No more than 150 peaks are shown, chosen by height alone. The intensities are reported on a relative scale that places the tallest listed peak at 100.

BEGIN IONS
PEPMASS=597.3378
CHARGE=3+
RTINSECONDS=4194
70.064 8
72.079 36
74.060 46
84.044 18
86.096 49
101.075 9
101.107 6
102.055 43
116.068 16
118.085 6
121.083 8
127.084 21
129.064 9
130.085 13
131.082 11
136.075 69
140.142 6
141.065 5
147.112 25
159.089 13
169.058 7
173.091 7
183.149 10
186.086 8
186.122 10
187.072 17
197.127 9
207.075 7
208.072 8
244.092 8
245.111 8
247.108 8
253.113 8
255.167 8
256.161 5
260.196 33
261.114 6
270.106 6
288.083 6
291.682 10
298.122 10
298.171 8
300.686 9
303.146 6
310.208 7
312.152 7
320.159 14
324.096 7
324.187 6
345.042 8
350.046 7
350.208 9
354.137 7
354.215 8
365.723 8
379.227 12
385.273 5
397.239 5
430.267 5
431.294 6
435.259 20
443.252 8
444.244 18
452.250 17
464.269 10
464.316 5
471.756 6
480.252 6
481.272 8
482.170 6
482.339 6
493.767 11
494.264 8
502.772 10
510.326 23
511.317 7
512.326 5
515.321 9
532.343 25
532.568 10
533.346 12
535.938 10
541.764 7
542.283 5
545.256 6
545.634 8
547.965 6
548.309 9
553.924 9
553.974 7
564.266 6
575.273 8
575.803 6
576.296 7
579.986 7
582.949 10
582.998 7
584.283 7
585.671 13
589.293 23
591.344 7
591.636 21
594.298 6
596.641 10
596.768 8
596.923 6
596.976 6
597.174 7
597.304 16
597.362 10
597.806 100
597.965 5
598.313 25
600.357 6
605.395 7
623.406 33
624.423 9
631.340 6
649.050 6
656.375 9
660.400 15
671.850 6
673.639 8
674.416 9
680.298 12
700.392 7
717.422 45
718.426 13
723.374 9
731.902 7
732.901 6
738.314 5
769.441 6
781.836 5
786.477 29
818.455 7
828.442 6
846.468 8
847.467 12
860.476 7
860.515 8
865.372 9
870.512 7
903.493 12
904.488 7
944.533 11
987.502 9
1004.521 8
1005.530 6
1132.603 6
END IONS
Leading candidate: LPVTVIYTGEGQTK[Carbamyl]LK (prob. 85%)
Molecular formula: C81H136N20O25
Error: -3.9 ppm
Backbone bonds with an ion: 12 of 15
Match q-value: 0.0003
Protein match: Membrane protease subunit, stomatin/prohibitin (hflC, I3R0Y1)
Taxon: Haloferax mediterranei
Measured neutral mass: 1788.992 Da
Order taken from the database: L1-V3, T4-V5
Fragment annotation:
* 70.064 = Imm-P
* 72.079 = Imm-V
* 74.060 = y1^2+
* 84.044 = Imm-E-H2O
* 86.096 = Imm-L/I
* 101.107 = Imm-K
* 102.055 = Imm-E
* 130.085 = y1-NH3
* 136.075 = Imm-Y
* 147.112 = y1
* 183.149 = a2
* 186.086 = GQ internal
* 187.072 = GE internal
* 197.127 = PV internal
* 244.092 = GEG internal
* 260.196 = y2
* 310.208 = b3
* 350.208 = y6-H2O^2+
* 431.294 = y3
* 452.250 = y8^2+
* 493.767 = y9-H2O^2+
* 502.772 = y9^2+
* 510.326 = b5
* 515.321 = y4-NH3
* 532.343 = y4
* 533.346 = y4 isotope
* 591.344 = prec-H2O^3+
* 605.395 = b6-H2O
* 623.406 = b6
* 660.400 = y5
* 700.392 = y6-NH3
* 717.422 = y6
* 718.426 = y6 isotope
* 731.902 = y13-H2O^2+
* 786.477 = b7
* 828.442 = y7-H2O
* 846.468 = y7
* 903.493 = y8
* 944.533 = b9
* 987.502 = y9-NH3
* 1004.521 = y9
* 1005.530 = y9 isotope

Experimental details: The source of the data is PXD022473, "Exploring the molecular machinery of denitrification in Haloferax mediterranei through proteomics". Sample species: Haloferax mediterranei ATCC 33500. Conditions of this sample: strain: R-4 (ATCC 33500); material: membrane fraction (detergent micelles); genotype: wild type; treatment: anaerobic with 50 mM nitrate (denitrifying); time: 6 days anaerobic incubation; medium: 20% salt water with 0.5% yeast extract; extract: Triton X-100 solubilised membrane proteins; method: reversed-phase peptide LC, positive ESI QTOF, Auto MS/MS. Protease for the digest: trypsin. Fragmentation used: CID.